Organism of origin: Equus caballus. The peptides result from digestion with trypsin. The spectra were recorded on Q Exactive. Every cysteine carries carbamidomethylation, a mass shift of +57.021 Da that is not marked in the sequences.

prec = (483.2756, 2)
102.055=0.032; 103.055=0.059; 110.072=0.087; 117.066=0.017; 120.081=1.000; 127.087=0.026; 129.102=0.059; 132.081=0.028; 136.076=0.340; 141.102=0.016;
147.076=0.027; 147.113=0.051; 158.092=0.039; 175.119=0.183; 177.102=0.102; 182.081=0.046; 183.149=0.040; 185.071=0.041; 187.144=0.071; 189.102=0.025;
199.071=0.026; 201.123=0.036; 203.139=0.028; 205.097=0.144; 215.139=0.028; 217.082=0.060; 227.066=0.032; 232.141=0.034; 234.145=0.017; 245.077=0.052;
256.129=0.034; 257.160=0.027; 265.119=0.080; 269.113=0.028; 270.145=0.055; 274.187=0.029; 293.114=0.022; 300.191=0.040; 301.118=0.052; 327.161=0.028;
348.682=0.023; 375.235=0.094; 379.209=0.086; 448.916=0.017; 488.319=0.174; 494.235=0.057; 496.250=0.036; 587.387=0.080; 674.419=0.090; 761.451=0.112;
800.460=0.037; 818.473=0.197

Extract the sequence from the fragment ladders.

The precursor m/z of 483.2756 at charge 2+ translates to a neutral mass of 964.537 Da.

y ladder (C-terminus first), start = water + proton (19.018):
y1 175.119: +156.101 = R
y2 274.187: +99.068 = V
y3 375.235: +101.048 = T
y4 488.319: +113.084 = L/I
y5 587.387: +99.068 = V
y6 674.419: +87.032 = S
y7 761.451: +87.032 = S
y8 818.473: +57.022 = G
Taking the last y ion from MH+ leaves 147.07 = F

Spectrum assigned to FGSSVITVR (calc. 964.534 Da). The ladders do not distinguish L from I.

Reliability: very high, 99%
Fragment matches: immonium F = 120.081, y8 = 818.473, y1 = 175.119, y4 = 488.319, b2 = 205.097, y7 = 761.451, a2 = 177.102, y3 = 375.235, y6 = 674.419, y5 = 587.387, int(IT-CO) = 187.144, int(SVI) = 300.191, y1-NH3 = 158.092, y8-H2O = 800.460, int(TV) = 201.123, y2 = 274.187, int(IT) = 215.139, y2-NH3 = 257.160